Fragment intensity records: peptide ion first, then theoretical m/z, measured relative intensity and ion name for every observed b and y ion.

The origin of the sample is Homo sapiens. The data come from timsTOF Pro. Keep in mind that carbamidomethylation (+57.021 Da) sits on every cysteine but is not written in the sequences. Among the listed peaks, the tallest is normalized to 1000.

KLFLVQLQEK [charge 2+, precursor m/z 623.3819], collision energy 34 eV
242.186/363 = b2
276.155/358 = y2
389.255/429 = b3
404.214/261 = y3
502.339/248 = b4
517.298/774 = y4
601.407/341 = b5
645.357/1000 = y5
729.466/526 = b6
744.425/526 = y6
842.550/310 = b7
857.509/624 = y7
970.608/155 = b8
1004.578/659 = y8
1099.651/292 = b9
1117.662/588 = y9

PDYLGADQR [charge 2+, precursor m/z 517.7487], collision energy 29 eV
213.087/292 = b2
303.178/376 = y2
376.150/540 = b3
418.204/534 = y3
489.234/365 = b4
489.242/225 = y4
546.256/674 = b5
546.263/1000 = y5
659.347/697 = y6
732.320/56 = b7
822.410/904 = y7
937.437/298 = y8

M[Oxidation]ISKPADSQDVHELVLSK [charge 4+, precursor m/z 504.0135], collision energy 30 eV
234.145/773 = y2
261.127/455 = b2
347.229/918 = y3
380.189/191 = b7^2+
413.245/709 = y7^2+
446.297/1000 = y4
462.779/736 = y8^2+
520.293/682 = y9^2+
559.381/591 = y5
573.307/555 = b5
594.782/664 = b11^2+
627.838/636 = y11^2+
644.344/427 = b6
663.311/100 = b12^2+
688.424/864 = y6
720.870/491 = y13^2+
769.396/655 = y14^2+
825.483/364 = y7
890.451/318 = b16^2+
924.551/100 = y8
1039.578/91 = y9
1167.637/436 = y10
1369.696/200 = y12

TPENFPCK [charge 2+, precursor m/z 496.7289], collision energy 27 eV
307.143/181 = y2
404.196/1000 = y3
551.265/294 = y4
589.262/81 = b5
665.308/527 = y5
794.350/324 = y6
891.403/152 = y7

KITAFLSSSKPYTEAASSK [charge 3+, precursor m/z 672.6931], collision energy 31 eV
392.214/289 = y4
414.271/546 = b4
463.251/619 = y5
477.232/835 = y9^2+
532.311/1000 = b10^2+
561.340/268 = b5
584.796/526 = y11^2+
671.828/567 = y13^2+
693.341/979 = y7
728.370/691 = y14^2+
761.456/309 = b7
801.904/505 = y15^2+
812.933/917 = b15^2+
837.423/804 = y16^2+
848.488/660 = b8
856.405/412 = y8
887.947/639 = y17^2+
935.483/536 = b18^2+
935.520/289 = b9
944.489/990 = y18^2+
953.457/773 = y9
1063.615/124 = b10
1255.616/649 = y12
1342.649/516 = y13